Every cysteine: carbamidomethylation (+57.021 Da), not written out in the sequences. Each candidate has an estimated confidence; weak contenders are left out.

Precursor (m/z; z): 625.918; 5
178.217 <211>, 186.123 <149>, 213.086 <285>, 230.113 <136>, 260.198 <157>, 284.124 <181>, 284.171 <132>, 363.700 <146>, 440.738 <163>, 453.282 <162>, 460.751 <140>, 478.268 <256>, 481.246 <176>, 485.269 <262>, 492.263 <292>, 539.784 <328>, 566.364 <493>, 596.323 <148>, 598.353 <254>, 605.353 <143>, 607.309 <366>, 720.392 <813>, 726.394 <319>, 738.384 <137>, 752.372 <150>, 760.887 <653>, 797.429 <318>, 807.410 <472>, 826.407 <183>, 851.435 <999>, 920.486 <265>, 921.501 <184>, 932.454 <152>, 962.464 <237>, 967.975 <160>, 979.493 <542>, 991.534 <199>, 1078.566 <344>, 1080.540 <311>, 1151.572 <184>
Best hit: KVADALTNAVAHVDDMPN(+0.98)ALSALSDLHAHK (95%)
Modifications: deamidation on N18
Calculated monoisotopic mass: 3124.5611 Da
Backbone bonds with an ion: 15 of 29
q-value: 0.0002
Neutral mass: 3124.554 Da
Ion assignments:
* 720.392 = y_6
* 760.887 = b_15^2
* 807.410 = y_7
* 1078.566 = y_10
* 539.784 = y_10^2
* 492.263 = y_4
* 213.086 = internal PN(+0.98)
* 920.486 = y_8
* 485.269 = b_5
* 598.353 = b_6
* 991.534 = y_9
* 1151.572 = b_23-NH3^2
* 826.407 = b_16^2
* 284.124 = internal PN(+0.98)A
* 967.975 = b_19^2
* 932.454 = b_18^2
* 752.372 = b_15-NH3^2
* 596.323 = b_12^2
* 605.353 = y_5
* 460.751 = y_8^2
* 284.171 = y_2

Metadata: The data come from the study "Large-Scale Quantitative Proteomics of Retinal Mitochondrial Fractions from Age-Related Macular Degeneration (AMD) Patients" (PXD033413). Sample from Homo sapiens. Experimental condition: material: retinal pigment epithelium, organelle-enriched fraction; clinical group: early AMD (Minnesota Grading System stage 2). Digestion enzyme: trypsin. Run on Orbitrap Fusion Lumos.